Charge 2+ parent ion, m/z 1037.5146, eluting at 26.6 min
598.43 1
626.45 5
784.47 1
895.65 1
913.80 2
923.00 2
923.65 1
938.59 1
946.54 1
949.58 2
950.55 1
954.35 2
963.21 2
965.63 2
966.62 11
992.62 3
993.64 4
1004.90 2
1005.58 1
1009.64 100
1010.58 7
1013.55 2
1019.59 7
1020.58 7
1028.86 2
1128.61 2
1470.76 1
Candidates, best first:
  NDAQRQATKDAGTIAGLNVM, probability 90%
PTMs: none; Calculated mass: 2073.0273 Da; Mass error: -6.1 ppm; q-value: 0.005; Precursor neutral mass: 2073.015 Da; Peptide ends: one end was not made by the enzyme; Order taken from the database: N1-D2, A3-D10, A11-I14, A15-M20
Explained peaks: 923.00 y18++ | 1128.61 b10+ | 1470.76 b14+

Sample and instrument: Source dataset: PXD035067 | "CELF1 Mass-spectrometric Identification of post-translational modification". The biological material was derived from Homo sapiens. The sample: strain: MCF-10A; material: cells, GFP-CELF1 immunoprecipitate gel band; genotype: overexpression of GFP-tagged wild-type CELF1; extract: chymotrypsin digest. Proteins were cut into peptides with chymotrypsin. The instrument was Orbitrap Fusion Lumos, and the fragmentation method was CID. Fragment tolerance: 0.5 m/z.